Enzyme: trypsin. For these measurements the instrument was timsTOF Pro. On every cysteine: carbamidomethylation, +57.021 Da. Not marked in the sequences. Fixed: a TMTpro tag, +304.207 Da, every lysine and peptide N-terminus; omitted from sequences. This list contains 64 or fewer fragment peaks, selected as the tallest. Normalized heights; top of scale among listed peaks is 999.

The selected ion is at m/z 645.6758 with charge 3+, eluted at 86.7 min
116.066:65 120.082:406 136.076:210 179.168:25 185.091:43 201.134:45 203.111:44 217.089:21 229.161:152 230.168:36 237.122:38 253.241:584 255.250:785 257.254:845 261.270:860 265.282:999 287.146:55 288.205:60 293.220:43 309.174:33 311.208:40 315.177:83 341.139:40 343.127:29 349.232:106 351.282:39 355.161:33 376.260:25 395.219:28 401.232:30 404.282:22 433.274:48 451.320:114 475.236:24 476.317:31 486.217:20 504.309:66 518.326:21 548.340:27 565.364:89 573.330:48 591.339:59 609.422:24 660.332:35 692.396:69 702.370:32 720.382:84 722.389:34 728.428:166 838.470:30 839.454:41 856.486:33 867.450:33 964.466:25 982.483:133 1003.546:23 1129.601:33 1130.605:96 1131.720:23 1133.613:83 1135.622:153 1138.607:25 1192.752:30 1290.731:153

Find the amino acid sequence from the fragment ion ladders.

A neutral mass of 1934.006 Da follows from the precursor at m/z 645.6758 with charge 3+.

Reading from the C-terminal end, the y series starts at water plus a proton (19.018):
y1 451.320: +432.302 = K(+304.21)
y2 565.364: +114.044 = N
y3 728.428: +163.064 = Y
y4 856.486: +128.058 = Q
From the last y ion to the whole peptide (MH+): 1078.53 = a gap, not read here

b ions read from the N-terminal end; the starting point is a proton (1.007):
b ion 433.274: +432.267 = possibly Q, or A + G, after taking off the terminal +304.21 (order not shown)
b ion 504.309: +71.035 = A
b ion 591.339: +87.030 = S
b ion 720.382: +129.043 = E
b ion 867.450: +147.068 = F
b ion 982.483: +115.033 = D

Between the cleavages of b 982.483 and y 856.486, by the precursor mass: 97.05 = P

So far the sequence reads <432.267>ASEFDPQYNK, with masses in place of the unread parts.

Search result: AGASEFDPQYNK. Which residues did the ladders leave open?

432.267: (tmtpro)-AG, 432.266 by calculation
Peptide mass: 1934.003 Da (calculated).

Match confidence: firm, 99%
Peak labels: 120.082 F immonium; 136.076 Y immonium; 433.274 b2; 451.320 y1; 476.317 a3; 504.309 b3; 548.340 y2-NH3; 565.364 y2; 573.330 b4-H2O; 591.339 b4; 702.370 b5-H2O; 720.382 b5; 728.428 y3; 838.470 y4-H2O; 839.454 y4-NH3; 856.486 y4; 867.450 b6; 964.466 b7-H2O; 982.483 b7